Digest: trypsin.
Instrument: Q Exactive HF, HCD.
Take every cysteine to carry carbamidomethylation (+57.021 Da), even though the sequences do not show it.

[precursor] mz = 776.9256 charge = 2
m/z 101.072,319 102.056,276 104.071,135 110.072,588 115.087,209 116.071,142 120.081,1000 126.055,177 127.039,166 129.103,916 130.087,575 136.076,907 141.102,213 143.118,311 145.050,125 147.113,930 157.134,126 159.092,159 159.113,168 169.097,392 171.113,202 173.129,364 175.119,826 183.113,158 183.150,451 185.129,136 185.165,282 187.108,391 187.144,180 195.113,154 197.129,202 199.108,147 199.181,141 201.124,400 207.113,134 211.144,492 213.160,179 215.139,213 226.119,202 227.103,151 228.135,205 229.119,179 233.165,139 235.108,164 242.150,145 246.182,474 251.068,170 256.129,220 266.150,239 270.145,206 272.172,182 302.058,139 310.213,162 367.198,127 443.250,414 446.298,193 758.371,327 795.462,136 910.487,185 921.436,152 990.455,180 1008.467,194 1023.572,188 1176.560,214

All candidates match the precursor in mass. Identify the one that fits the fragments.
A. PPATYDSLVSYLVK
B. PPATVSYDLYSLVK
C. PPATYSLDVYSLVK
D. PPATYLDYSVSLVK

Selected: D, PPATYLDYSVSLVK. Ion types: b and y; matched: 6 for A, 6 for B, 7 for C and 12 for D.

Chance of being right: 0.99
Fragment matches:
ion	m/z
y1	147.11
y2	246.18
y4	446.30
y7	795.46
y8	910.49
y9	1023.57
b2	195.11
b3	266.15
b4	367.20
b7	758.37
b8	921.44
b9	1008.47
y1-H2O	129.10
y1-NH3	130.09
b9-H2O	990.46
b11-H2O	1176.56
PAT internal	270.15
immonium Y	136.08